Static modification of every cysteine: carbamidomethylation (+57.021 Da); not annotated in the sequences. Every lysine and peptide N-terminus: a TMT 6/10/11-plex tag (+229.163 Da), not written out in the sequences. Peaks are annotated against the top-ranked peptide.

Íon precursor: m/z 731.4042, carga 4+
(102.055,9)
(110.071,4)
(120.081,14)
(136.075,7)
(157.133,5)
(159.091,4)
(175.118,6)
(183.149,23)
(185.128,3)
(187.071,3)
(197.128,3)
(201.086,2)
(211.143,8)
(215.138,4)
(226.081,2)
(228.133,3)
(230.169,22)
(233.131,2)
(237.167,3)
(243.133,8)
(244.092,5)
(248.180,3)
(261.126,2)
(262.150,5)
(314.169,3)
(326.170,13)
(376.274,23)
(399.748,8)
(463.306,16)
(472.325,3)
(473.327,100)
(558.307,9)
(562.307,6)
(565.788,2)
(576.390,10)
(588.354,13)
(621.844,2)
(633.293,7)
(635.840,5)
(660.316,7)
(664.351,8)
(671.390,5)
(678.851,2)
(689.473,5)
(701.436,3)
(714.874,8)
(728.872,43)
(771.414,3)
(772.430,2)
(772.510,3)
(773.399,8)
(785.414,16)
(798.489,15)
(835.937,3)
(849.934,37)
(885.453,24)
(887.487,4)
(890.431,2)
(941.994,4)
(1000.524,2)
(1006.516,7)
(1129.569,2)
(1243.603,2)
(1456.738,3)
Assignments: 102.055 (imm E); 120.081 (imm F); 136.075 (imm Y); 157.133 (AI-CO internal); 183.149 (LP-CO internal); 185.128 (AI internal); 187.071 (GE internal); 201.086 (EA internal); 211.143 (LP internal); 215.138 (EI-CO internal); 230.169 (cleaved tag); 237.167 (y2++); 243.133 (EI internal); 314.169 (IEA internal); 326.170 (PID internal); 376.274 (y1); 399.748 (y5++); 473.327 (y2); 562.307 (b7++); 588.354 (y3); 635.840 (b8++); 664.351 (b9++); 701.436 (y4); 728.872 (b10++); 785.414 (b11++); 798.489 (y5); 849.934 (b12++); 885.453 (b13++); 941.994 (b14++); 1006.516 (b15++); 1456.738 (b10)
Proposed sequence: IREYFGQFGEIEAIELPIDPK
Estimated confidence: 99%
Molecular formula: C131[13C]8H214N28[15N]2O38; Bonds covered: 14 of 20; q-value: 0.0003; Protein: Heterogeneous nuclear ribonucleoprotein A/B (Hnrnpab, Q99020); Observed mass: 2921.588 Da; Order not shown by the fragments: I1-Q7

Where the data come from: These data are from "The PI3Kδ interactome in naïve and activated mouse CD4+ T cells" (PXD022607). The sample was taken from Mus musculus. Sample conditions: material: CD4+ T cell blasts; extract: streptavidin affinity purification; mixed: p110δ-AviTag vs control pull-down, unstimulated vs TCR-stimulated. Proteolytic enzyme: trypsin. The instrument was Q Exactive Plus, and the fragmentation method was HCD.